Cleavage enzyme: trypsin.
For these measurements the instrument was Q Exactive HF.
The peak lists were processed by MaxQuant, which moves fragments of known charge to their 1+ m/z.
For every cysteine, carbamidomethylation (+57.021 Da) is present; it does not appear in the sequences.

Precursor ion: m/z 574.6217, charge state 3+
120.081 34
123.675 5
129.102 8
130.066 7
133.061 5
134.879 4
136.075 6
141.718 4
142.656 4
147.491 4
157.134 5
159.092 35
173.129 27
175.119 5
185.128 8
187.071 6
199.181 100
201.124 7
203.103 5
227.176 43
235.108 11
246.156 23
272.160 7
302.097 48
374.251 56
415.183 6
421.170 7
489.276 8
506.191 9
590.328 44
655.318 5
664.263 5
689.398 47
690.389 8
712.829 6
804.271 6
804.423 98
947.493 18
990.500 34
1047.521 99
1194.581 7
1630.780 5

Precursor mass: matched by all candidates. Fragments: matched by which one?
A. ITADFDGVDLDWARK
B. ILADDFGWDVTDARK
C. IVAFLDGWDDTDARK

Candidate B: ILADDFGWDVTDARK.

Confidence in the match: 99%
Assignments: {"120.081": "imm. F", "129.102": "y1-H2O", "157.134": "int. LA-CO", "159.092": "imm. W", "173.129": "int. VT-CO", "185.128": "int. LA", "187.071": "int. AD", "199.181": "a2", "201.124": "int. VT", "227.176": "b2", "302.097": "int. ADD", "374.251": "y3", "415.183": "int. LADD", "489.276": "y4", "590.328": "y5", "655.318": "y11++", "689.398": "y6", "712.829": "y12++", "804.423": "y7", "990.500": "y8", "1047.521": "y9", "1194.581": "y10"}